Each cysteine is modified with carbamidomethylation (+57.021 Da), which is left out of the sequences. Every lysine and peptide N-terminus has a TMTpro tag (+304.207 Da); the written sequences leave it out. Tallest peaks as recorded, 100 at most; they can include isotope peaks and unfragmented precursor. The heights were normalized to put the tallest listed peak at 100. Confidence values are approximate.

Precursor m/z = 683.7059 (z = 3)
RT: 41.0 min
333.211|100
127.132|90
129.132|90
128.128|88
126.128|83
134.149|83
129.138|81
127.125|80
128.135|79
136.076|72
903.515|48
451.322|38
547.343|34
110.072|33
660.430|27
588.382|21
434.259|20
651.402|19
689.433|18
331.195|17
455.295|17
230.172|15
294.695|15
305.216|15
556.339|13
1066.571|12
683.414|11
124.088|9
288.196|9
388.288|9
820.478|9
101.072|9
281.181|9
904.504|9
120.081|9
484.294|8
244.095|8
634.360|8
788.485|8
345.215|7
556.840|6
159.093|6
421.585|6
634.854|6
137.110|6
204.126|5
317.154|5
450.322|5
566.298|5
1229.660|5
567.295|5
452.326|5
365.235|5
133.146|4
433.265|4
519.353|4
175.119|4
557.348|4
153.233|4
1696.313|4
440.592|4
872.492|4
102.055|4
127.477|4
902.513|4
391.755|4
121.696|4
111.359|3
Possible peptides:
1. ELLQDYYMTHK	0.99
PTMs: only the fixed ones; Molecular formula: C81[13C]14H147N17[15N]4O26S; Mass error: +3.0 ppm; Explained intensity: 75%; Source protein: Zinc fingers and homeoboxes protein 3 (Zhx3, Q8C0Q2); Taxon: Mus musculus; Order not shown by the fragments: none
Labelled peaks: 101.072 Imm-Q, 102.055 Imm-E, 110.072 Imm-H, 126.128 reporter, 127.125 reporter, 127.132 reporter, 128.128 reporter, 128.135 reporter, 129.132 reporter, 129.138 reporter, 133.146 reporter, 134.149 reporter, 136.076 Imm-Y, 244.095 QD internal, 294.695 y2^2, 305.216 intact tag, 345.215 y3^2, 434.259 b1, 451.322 y1, 452.326 y1+i, 519.353 a2, 547.343 b2, 588.382 y2, 660.430 b3, 689.433 y3, 788.485 b4, 820.478 y4, 903.515 b5, 1066.571 b6, 1229.660 b7

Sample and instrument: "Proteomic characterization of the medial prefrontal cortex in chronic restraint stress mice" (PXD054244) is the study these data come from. Origin (species): Mus musculus. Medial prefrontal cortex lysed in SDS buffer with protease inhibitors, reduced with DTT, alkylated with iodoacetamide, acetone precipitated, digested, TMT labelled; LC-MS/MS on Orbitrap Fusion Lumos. Recorded for this sample: material: medial prefrontal cortex. Digested with trypsin. The instrument in this experiment was Orbitrap Fusion Lumos.